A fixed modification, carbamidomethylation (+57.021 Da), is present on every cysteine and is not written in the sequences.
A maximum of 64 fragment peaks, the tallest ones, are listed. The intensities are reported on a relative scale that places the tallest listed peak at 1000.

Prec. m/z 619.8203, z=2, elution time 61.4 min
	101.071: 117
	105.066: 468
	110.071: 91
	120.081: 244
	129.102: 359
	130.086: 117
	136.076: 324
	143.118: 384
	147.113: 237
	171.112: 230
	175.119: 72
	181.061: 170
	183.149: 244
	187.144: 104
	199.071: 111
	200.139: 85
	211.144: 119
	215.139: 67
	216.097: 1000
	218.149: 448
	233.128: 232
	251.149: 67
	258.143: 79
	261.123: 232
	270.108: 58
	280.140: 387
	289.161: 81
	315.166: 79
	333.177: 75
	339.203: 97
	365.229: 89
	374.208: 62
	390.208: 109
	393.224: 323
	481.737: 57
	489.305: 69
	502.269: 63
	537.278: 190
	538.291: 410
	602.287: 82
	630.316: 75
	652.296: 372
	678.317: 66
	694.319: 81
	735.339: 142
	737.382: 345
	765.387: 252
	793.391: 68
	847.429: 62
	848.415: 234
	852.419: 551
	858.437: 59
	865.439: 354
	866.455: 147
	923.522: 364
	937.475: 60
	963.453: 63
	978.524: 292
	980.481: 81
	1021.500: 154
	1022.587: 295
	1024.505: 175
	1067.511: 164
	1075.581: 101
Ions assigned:
101.071 → imm Q
129.102 → y1-H2O
130.086 → y1-NH3
136.076 → imm Y
147.113 → y1
200.139 → y2-H2O
218.149 → y2
233.128 → a2
261.123 → b2
315.166 → y3-H2O
333.177 → y3
339.203 → int(PIQ)
374.208 → b3
502.269 → b4
538.291 → y10++
737.382 → y7
793.391 → b7
847.429 → y8-H2O
848.415 → y8-NH3
865.439 → y8
978.524 → y9
1021.500 → b9
1075.581 → y10
Possible identities:
  YPIQGYALDAK (90%)
Bonds covered: 8 of 10
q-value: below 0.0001
Neutral mass: 1237.626 Da
Likely interfering peptide: GLSQSIDFTGGR, 2+, precursor 619.31. Ions: b2 171.112, y1 175.119, b3 258.143, y3 289.161, y4 390.208, y5 537.278, y7 765.387, y8 852.419, y9 980.481, y10 1067.511

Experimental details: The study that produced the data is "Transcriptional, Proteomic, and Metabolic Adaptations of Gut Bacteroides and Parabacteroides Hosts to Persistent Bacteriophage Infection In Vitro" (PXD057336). The enzyme used for digestion was trypsin. The spectra come from Orbitrap Exploris 480, and fragmentation was by HCD.